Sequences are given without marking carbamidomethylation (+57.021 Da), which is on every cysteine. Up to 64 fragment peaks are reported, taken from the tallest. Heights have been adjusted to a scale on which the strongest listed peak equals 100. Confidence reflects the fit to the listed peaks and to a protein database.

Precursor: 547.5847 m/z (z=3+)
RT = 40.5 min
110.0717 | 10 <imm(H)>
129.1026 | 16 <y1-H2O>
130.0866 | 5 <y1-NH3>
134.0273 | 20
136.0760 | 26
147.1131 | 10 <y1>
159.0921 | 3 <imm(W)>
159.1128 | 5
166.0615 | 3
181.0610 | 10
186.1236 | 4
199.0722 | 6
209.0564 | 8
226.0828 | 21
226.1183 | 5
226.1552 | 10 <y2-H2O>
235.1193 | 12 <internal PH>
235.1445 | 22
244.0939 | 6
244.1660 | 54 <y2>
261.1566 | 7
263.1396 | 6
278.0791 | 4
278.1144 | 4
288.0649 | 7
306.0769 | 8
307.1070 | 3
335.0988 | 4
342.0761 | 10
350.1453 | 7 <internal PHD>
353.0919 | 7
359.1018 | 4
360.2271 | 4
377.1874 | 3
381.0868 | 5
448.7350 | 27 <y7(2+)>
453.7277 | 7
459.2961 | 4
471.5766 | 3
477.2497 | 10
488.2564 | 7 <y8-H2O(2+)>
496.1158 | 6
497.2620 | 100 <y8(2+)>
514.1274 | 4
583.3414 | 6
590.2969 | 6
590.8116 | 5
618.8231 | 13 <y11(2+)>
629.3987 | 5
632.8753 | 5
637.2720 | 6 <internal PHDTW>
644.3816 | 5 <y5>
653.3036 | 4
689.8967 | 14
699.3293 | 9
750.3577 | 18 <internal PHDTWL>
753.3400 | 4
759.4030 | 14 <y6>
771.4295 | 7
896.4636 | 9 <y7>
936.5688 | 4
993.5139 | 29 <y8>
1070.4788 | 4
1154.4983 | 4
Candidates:
  EN[+0.9840]CGSVPHDTWLPK - 0.60
  ENCGSVPHDTWLPK picked at isotope +1 - 0.35
Neutral mass: 1639.732 Da

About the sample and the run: The sample derives from Homo sapiens. Digestion protease: trypsin. Fragmented using HCD.